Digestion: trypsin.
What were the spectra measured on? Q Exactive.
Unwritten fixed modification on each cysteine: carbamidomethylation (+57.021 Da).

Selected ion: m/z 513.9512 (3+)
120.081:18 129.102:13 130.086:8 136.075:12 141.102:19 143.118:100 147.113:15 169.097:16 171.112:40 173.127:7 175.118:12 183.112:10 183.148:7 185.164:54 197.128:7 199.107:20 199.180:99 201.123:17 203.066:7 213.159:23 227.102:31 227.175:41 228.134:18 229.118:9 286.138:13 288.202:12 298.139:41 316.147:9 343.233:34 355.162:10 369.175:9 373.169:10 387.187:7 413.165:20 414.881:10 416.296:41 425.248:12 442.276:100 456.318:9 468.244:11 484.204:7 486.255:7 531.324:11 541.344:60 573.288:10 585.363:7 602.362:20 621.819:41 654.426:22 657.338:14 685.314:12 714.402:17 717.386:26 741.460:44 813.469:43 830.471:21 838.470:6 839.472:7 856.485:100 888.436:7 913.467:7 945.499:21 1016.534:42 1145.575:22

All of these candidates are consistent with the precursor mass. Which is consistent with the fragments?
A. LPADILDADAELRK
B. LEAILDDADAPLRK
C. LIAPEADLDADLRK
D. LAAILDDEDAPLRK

Candidate C, LIAPEADLDADLRK.

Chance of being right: 99%
Peak annotations:
ion	m/z
a2	199.18
y9	1016.53
y11++	621.82
y3	416.30
b2	227.18
int. APE	298.14
y6	717.39
y10	1145.58
y8	945.50
y7	830.47
int. PEAD	413.17
y5	602.36
y1	147.11
y12++	657.34
y1-H2O	129.10
y4	531.32
y10++	573.29
y11+++	414.88
int. APEA	369.18
y1-NH3	130.09
Likely co-fragmented peptide: AVDSLVPIGR [z=2] - b2 171.11, y1 175.12, b3 286.14, b4 373.17, y4 442.28, b5 486.26, y5 541.34, y6 654.43, y7 741.46, y8 856.49